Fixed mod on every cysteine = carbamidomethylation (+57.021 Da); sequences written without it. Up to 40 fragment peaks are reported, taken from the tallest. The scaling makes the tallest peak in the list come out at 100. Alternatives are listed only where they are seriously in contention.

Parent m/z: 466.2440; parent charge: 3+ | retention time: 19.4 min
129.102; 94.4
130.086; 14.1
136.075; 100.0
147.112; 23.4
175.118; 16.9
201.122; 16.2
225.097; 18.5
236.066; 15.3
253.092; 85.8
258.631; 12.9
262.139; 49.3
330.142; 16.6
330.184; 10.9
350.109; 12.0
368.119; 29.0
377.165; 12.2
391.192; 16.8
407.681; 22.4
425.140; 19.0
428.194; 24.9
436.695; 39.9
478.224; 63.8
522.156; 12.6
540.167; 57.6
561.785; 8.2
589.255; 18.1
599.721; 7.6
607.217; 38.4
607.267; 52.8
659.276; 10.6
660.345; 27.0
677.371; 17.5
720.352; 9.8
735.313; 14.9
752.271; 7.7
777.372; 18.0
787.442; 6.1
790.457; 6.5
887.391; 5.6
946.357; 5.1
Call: QLHQLGLESSER
Reliability: almost certain
Modifications: none
Error: -0.3 ppm
Bonds covered: 6 of 11
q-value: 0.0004
Measured neutral mass: 1395.710 Da
Explained peaks: {"478.224": "y4", "607.267": "y5", "660.345": "b6-NH3", "589.255": "y5-H2O", "777.372": "y7", "677.371": "b6", "175.118": "y1", "391.192": "y3", "330.184": "b6-H2O^2+", "720.352": "y6", "790.457": "b7"}

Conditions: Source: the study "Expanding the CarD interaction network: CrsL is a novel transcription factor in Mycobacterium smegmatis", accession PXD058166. The sample originates from Mycolicibacterium smegmatis. Sample conditions: material: cells; genotype: ApeB-FLAG; treatment: anhydrotetracycline induction; dose: 10 ng/mL anhydrotetracycline; time: stationary phase (24 h); medium: Middlebrook 7H9 with 0.2% glycerol and 0.05% Tween 80; extract: anti-FLAG immunoprecipitation eluate. The digestion used trypsin. These are HCD spectra acquired on Orbitrap Fusion Lumos.